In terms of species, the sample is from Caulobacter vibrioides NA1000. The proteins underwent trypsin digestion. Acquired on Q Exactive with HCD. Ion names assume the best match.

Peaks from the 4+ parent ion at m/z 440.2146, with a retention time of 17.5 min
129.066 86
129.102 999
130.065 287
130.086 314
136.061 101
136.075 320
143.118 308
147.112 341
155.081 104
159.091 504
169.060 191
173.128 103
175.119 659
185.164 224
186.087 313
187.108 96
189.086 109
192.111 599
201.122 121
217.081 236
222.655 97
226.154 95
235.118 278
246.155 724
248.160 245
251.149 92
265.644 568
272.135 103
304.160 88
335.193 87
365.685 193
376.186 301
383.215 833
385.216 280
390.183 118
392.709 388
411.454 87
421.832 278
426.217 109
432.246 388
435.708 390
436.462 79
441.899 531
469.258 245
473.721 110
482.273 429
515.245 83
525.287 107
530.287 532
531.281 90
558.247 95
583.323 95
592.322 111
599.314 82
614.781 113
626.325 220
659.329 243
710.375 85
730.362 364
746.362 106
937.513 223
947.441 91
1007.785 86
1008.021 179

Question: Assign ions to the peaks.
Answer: y1+ +R at 175.119; y2+ +A at 246.155; y3+ +H at 383.215; y3++ at 192.111; y4+ +F at 530.287; y4++ at 265.644; y5+ +E at 659.329; y6+ +A at 730.362; y6++ at 365.685; y8++ +SE at 473.721; y13++++ at 411.454; b2+ +DR at 272.135; b5+ +KPE at 626.325; b10++ at 614.781; y9-NH3++ at 558.247; precursor-H2O++++ at 435.708; immonium W at 159.091

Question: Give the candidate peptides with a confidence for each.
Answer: {"DRKPEWSEAEFHAR": "very strong"}